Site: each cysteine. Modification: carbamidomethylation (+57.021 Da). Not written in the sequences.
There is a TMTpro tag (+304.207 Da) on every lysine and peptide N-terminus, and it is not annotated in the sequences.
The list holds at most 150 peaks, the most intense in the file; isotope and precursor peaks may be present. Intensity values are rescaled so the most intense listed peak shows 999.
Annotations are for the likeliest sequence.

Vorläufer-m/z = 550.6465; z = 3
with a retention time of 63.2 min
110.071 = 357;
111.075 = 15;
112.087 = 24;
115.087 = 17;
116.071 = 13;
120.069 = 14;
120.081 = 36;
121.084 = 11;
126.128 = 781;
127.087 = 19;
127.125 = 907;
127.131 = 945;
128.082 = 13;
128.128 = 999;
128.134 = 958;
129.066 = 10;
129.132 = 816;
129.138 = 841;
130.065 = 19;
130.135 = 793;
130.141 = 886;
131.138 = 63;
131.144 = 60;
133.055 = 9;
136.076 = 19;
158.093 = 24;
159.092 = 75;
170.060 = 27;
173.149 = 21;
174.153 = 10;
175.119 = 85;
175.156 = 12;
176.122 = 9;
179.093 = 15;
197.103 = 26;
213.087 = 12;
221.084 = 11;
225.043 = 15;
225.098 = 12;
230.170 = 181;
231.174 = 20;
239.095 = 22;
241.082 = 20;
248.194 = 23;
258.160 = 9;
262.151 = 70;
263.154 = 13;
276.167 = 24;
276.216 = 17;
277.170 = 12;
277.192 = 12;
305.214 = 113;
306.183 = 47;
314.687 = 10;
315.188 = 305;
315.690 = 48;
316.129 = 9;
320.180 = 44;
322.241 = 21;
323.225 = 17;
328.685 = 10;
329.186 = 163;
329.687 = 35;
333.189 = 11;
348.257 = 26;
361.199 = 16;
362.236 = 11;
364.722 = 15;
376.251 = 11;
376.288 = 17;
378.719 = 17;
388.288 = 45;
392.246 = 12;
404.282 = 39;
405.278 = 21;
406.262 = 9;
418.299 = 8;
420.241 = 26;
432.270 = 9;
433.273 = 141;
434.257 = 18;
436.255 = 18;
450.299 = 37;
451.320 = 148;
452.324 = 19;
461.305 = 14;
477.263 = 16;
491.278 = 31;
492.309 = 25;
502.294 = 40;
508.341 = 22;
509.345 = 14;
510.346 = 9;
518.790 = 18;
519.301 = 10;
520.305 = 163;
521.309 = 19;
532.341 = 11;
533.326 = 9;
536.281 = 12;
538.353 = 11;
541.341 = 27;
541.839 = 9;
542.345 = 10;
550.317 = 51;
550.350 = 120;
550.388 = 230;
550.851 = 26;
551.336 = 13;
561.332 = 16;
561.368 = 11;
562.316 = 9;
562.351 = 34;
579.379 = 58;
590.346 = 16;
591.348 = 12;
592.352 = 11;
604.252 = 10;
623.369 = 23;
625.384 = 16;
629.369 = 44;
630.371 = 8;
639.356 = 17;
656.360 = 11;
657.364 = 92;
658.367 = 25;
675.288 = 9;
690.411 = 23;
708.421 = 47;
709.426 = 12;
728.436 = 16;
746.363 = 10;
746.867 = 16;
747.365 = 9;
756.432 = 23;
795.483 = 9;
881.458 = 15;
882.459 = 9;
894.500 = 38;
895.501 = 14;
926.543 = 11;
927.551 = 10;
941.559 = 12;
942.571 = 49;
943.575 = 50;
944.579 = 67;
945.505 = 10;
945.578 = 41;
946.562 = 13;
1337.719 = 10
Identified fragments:
mz,ion
110.071,imm(H)
111.075,imm(H) M+1
126.128,tag reporter
127.125,tag reporter
127.131,tag reporter
128.128,tag reporter
128.134,tag reporter
129.132,tag reporter
129.138,tag reporter
130.135,tag reporter
130.141,tag reporter
131.138,tag reporter
131.144,tag reporter
159.092,imm(W)
197.103,internal SH-CO
225.098,internal SH
305.214,intact tag
316.129,internal WE
320.180,b3-H2O++
329.186,b3++
329.687,b3++ M+1
378.719,b4++
405.278,a1
433.273,b1
451.320,y1
452.324,y1 M+1
492.309,a2
502.294,b2-H2O
520.305,b2
521.309,b2 M+1
536.281,b6++
561.368,y2-H2O
562.351,y2-NH3
579.379,y2
629.369,a3
630.371,a3 M+1
639.356,b3-H2O
657.364,b3
658.367,b3 M+1
690.411,y3-H2O
708.421,y3
709.426,y3 M+1
728.436,a4
756.432,b4
894.500,y4
895.501,y4 M+1
Call: QSHVWEQK
P(correct): 0.99
Mods: only the fixed ones
Molecular formula: C62[13C]14H118N16[15N]4O20
Calculated mass: 1648.9182 Da
Precursor error: -0.3 ppm
Intensity explained: 78%
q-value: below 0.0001
Protein: Protein phosphatase Slingshot homolog 3 (SSH3, Q8TE77)
Protein positions: 472-479
Measured neutral mass: 1648.918 Da

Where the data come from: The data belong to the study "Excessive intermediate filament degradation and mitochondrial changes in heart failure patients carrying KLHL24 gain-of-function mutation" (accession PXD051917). Sample organism: Homo sapiens. Digestion of the proteins employed trypsin. Spectra were recorded on Orbitrap Exploris 480 using HCD fragmentation.